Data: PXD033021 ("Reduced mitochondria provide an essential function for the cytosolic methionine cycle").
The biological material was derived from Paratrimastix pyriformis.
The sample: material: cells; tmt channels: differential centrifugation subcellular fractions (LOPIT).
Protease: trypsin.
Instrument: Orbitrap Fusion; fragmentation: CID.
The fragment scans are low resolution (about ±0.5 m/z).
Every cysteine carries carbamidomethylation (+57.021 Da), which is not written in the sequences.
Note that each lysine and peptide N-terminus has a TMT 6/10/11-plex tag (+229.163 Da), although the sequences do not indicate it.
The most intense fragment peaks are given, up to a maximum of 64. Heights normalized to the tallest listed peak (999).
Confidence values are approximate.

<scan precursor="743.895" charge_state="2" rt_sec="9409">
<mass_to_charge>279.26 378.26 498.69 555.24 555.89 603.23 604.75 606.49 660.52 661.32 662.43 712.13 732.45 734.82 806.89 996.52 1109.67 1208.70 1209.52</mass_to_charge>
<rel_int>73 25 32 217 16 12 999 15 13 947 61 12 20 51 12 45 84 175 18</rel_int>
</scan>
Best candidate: TFTCQEIVLF
How sure: 0.90
Modifications: only the fixed ones
Molecular formula: C66[13C]4H108N13[15N]O19S
Calculated monoisotopic mass: 1485.7740 Da
Bonds covered: 3 of 9
Protein: Uncharacterized protein (PAPYR_4412, A0ABQ8UPM6)
Location: 128-137
Precursor neutral mass: 1485.775 Da
Marked peaks: y2 279.26, y3 378.26, b6 996.52, b7 1109.67, b8 1208.70, precursor-H2O(2+) 734.82, b8 iso1 1209.52